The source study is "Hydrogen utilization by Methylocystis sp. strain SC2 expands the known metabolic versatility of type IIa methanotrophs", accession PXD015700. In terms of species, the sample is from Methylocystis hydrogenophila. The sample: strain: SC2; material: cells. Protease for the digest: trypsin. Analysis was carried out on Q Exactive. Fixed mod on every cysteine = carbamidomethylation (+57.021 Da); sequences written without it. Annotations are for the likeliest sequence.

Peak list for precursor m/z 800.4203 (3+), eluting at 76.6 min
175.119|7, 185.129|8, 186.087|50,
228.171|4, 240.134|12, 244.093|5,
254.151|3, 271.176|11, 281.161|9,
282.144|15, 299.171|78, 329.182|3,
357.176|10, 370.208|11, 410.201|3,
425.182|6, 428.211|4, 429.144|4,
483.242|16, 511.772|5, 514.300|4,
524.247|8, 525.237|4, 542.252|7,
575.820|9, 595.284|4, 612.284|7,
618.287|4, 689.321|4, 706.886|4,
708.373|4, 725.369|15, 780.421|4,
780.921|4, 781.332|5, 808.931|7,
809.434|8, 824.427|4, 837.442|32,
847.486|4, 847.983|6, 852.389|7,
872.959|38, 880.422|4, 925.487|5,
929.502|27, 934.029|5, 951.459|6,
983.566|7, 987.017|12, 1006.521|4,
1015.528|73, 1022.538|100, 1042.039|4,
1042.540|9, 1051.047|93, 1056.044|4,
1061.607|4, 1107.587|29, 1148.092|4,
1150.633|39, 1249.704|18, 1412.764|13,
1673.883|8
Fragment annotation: [(175.12, "y1 +R"), (483.24, "y4 +GHN"), (612.28, "y5 +E"), (725.37, "y6 +L"), (925.49, "y8 +TV"), (1022.54, "y9 +P"), (511.77, "y9(2+)"), (1150.63, "y10 +K"), (575.82, "y10(2+)"), (1249.70, "y11 +V"), (1412.76, "y12 +Y"), (706.89, "y12(2+)"), (780.42, "y13(2+) +F"), (808.93, "y14(2+) +G"), (1673.88, "y15 +G"), (837.44, "y15(2+)"), (872.96, "y16(2+) +A"), (929.50, "y17(2+) +L"), (987.02, "y18(2+) +D"), (1015.53, "y19(2+) +G"), (1051.05, "y20(2+) +A"), (1107.59, "y21(2+) +L"), (186.09, "b2 +NA"), (299.17, "b3 +L"), (370.21, "b4 +A"), (542.25, "b6 +GD"), (1056.04, "b21(2+)"), (1006.52, "y19-H2O(2+)"), (1042.04, "y20-H2O(2+)"), (1042.54, "y20-NH3(2+)"), (281.16, "b3-H2O"), (282.14, "b3-NH3"), (410.20, "b5-NH3"), (524.25, "b6-H2O"), (708.37, "b8-H2O"), (271.18, "a3"), (185.13, "AL internal"), (228.17, "VK internal"), (244.09, "AGD internal"), (357.18, "LAGD internal"), (425.18, "GGFY internal"), (780.92, "y13(2+) M+1"), (809.43, "y14(2+) M+1")]
Assignment: NALAGDLAGGFYVKPTVLEGHNR
Estimated probability: 99%
Calculated mass: 2398.2393 Da
Explained intensity: 89%
Bond coverage: 19 of 22
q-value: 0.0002
Protein match: Aldehyde dehydrogenase (F7D13_06010, A0ABX6EFS4)
Protein positions: 372-394